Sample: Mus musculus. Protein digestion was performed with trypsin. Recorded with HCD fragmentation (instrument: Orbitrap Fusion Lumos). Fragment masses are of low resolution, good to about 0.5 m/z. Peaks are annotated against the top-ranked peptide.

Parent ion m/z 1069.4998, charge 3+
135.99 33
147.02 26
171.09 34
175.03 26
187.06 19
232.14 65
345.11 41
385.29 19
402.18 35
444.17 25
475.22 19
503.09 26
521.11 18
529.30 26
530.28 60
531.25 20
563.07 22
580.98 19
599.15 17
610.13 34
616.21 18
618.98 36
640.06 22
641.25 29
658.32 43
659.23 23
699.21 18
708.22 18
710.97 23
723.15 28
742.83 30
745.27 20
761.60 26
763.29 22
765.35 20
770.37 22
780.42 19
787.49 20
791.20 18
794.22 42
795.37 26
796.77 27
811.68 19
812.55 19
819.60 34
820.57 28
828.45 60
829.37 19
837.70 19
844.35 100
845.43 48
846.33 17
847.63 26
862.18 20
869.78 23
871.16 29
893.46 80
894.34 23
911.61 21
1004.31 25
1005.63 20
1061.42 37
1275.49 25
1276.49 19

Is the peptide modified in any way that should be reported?
Yes, oxidation on M10 and carbamidomethylation on C22.

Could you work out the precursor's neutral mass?
3205.478 Da, i.e. (m/z − 1.00728) × 3.

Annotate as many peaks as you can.
135.99  Y immonium
171.09  b2
175.03  y1
232.14  y2
345.11  y3
530.28  y5
531.25  y5 isotope
641.25  y6-NH3
658.32  y6
659.23  y6 isotope
742.83  b14++
770.37  y7-NH3
787.49  y7
794.22  b8
795.37  b8 isotope
828.45  b16++
844.35  y8
845.43  y8 isotope
893.46  b9
894.34  b9 isotope
1004.31  y9
1061.42  y10
1275.49  y12 or b24++

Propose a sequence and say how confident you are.
VASGNDHLVM[+15.9949]LTNDGDLYTLGC[+57.0215]GEQGQLGR
How sure: 99%
Competing matches: none

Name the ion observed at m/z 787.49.
The peak at m/z 787.49 comes from y7, that is, the last 7 residues (EQGQLGR), charge 1+.

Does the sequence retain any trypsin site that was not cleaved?
No site was missed.

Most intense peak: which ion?
The peak at m/z 844.35 is y8: the last 8 residues (GEQGQLGR), charge 1+.

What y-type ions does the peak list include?
y1, y2, y3, y5, y6, y7, y8, y9 and y10.